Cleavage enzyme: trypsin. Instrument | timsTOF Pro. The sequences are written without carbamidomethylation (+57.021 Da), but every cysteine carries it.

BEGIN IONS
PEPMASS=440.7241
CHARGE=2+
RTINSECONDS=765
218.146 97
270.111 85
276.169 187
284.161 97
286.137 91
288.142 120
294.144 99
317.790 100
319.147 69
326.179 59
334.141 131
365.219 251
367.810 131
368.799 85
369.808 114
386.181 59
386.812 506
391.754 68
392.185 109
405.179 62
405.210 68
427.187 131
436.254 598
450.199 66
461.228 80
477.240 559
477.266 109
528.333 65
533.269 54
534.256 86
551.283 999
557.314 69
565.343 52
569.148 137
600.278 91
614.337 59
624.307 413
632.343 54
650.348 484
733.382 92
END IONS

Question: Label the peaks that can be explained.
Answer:
- y2 +AK, 218.15
- y3 +F, 365.22
- y4 +A, 436.25
- y5 +D, 551.28
- y6 +V, 650.35
- y5-H2O, 533.27
- y5-NH3, 534.26
- y6-H2O, 632.34
- y7-H2O, 733.38
- b4-H2O, 427.19
- int. VDA, 286.14
- int. DAF, 334.14

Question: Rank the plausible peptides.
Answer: ETVDAFAK
Match probability: 99%

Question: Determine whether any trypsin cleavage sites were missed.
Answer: No missed sites.